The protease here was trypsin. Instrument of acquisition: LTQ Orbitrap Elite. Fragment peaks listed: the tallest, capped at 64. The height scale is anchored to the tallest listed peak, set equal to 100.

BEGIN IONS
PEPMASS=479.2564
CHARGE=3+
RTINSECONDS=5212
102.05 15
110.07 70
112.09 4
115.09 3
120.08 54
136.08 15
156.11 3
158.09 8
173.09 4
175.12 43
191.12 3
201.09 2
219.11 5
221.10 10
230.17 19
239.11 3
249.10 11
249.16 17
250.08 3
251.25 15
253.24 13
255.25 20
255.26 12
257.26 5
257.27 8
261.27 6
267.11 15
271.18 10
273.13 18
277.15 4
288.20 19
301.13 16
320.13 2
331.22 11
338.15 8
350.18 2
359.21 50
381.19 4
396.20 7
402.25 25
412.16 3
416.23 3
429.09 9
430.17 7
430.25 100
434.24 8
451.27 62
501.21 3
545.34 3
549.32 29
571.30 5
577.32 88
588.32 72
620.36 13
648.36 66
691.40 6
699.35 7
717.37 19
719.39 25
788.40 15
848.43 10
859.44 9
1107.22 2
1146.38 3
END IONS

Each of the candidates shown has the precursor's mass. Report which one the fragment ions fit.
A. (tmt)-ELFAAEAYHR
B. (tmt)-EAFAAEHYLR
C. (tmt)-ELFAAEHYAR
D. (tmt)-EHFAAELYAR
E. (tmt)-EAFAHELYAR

Answer: B
Ion matches (b and y): 2 for A, 13 for B, 2 for C, 2 for D and 7 for E.

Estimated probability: 0.99
Assignments: b2 = 430.25; b3 = 577.32; y4 = 588.32; H immonium = 110.07; b4 = 648.36; y3 = 451.27; F immonium = 120.08; b1 = 359.21; y1 = 175.12; a3 = 549.32; b5 = 719.39; a2 = 402.25; tag ion = 230.17; y5 = 717.37; y2 = 288.20; internal HY-CO = 273.13; internal YL-CO = 249.16; internal HY = 301.13; y6 = 788.40; internal EH = 267.11; E immonium = 102.05; Y immonium = 136.08; a4 = 620.36; a1 = 331.22; internal EH-H2O = 249.10; y2-NH3 = 271.18; b6 = 848.43; y7 = 859.44; internal AEH = 338.15; y3-NH3 = 434.24; y1-NH3 = 158.09; internal EHY = 430.17; y5-H2O = 699.35; a5 = 691.40; y4-NH3 = 571.30; internal AF = 219.11; internal YL = 277.15; R-NH3 immonium = 112.09; internal AE-CO = 173.09; internal EH-CO = 239.11; internal AEHY = 501.21; internal EHY-H2O = 412.16; internal AF-CO = 191.12; internal AEH-H2O = 320.13; internal AE = 201.09; y5-H2O++ = 350.18